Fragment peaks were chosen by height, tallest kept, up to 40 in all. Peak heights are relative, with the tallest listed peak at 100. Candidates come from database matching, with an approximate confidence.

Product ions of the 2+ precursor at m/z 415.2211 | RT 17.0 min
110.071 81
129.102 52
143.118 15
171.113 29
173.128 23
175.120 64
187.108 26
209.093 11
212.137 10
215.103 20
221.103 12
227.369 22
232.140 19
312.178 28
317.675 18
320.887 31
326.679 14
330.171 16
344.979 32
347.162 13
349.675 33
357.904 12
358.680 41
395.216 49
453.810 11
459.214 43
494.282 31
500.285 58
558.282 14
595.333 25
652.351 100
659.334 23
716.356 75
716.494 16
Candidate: LGTVM(+15.99)HR
Assignment confidence: confident, 99%
Calculated monoisotopic mass: 828.4276 Da; Mass error: +0.0 ppm; Bond coverage: 6 of 6; From protein: Transmembrane protein 87B (TMEM87B, Q96K49); Observed mass: 828.428 Da
Marked peaks: 110.071 -> H immonium, 143.118 -> a2, 171.113 -> b2, 175.120 -> y1, 312.178 -> y2, 326.679 -> y6-CH4SO++, 330.171 -> y5++, 349.675 -> y6-H2O++, 358.680 -> y6++, 395.216 -> y3-CH4SO, 459.214 -> y3, 494.282 -> y4-CH4SO, 558.282 -> y4, 595.333 -> y5-CH4SO, 652.351 -> y6-CH4SO, 659.334 -> y5, 716.356 -> y6

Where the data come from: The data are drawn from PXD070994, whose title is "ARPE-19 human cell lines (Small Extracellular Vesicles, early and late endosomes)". The sample under study is from Homo sapiens. enzyme=trypsin. The peptides were measured on Q Exactive HF.